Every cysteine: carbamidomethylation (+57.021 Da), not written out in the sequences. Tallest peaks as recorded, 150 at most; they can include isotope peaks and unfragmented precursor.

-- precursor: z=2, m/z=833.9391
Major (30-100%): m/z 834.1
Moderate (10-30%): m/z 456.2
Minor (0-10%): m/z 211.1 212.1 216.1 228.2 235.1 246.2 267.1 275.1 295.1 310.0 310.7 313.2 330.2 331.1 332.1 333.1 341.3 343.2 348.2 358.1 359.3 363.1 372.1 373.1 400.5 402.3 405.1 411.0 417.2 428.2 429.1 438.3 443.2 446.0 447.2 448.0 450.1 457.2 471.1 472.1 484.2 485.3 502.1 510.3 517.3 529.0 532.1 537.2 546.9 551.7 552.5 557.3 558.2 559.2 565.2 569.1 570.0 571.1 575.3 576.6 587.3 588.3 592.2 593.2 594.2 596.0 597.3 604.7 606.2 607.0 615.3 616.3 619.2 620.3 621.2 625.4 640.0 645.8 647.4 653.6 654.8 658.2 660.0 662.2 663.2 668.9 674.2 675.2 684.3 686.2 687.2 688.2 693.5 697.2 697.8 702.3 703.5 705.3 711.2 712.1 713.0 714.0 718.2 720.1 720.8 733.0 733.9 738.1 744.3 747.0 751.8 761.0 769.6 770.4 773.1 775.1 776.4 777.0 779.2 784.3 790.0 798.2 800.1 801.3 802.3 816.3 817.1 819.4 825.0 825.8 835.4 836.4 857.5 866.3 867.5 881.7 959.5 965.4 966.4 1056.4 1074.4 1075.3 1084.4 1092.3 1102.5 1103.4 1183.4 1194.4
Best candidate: DSKPHHVSADHPLVK (0.99)
Molecular formula: C73H115N23O22; Explained intensity: 32%; Cleavages seen: 13 of 14; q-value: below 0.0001; Organism: Bacillus subtilis; Observed mass: 1665.864 Da
Matched peaks: 246.2 y2 | 359.3 y3 | 456.2 y4 | 593.2 y5 | 866.3 y8 | 965.4 y9 | 1102.5 y10 | 551.7 y10++ | 620.3 y11++ | 668.9 y12++ | 733.0 y13++ | 776.4 y14++ | 428.2 b4 | 565.2 b5 | 702.3 b6 | 801.3 b7 | 959.5 b9 | 1074.4 b10 | 606.2 b11++ | 711.2 b13++ | 761.0 b14++ | 575.3 y5-H2O | 313.2 b3-H2O | 684.3 b6-H2O | 784.3 b7-NH3 | 1056.4 b10-H2O | 537.2 a5 | 674.2 a6 | 1183.4 a11 | 825.0 prec-H2O++ | 457.2 y4 M+1 | 594.2 y5 M+1 | 802.3 b7 M+1 | 867.5 y8 M+1 | 966.4 y9 M+1 | 1075.3 b10 M+1 | 1103.4 y10 M+1

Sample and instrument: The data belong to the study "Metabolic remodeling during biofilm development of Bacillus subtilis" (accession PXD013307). Organism: Bacillus subtilis subsp. subtilis NCIB 3610 = ATCC 6051 = DSM 10. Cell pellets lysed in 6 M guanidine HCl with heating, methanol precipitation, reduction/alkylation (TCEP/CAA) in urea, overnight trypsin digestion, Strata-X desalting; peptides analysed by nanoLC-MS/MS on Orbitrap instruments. Sample details: strain: NCIB 3610; material: pellicle biofilm cells; time: 28 h. Digestion enzyme: trypsin. Ions fragmented via HCD. Fragment tolerance: 0.5 m/z.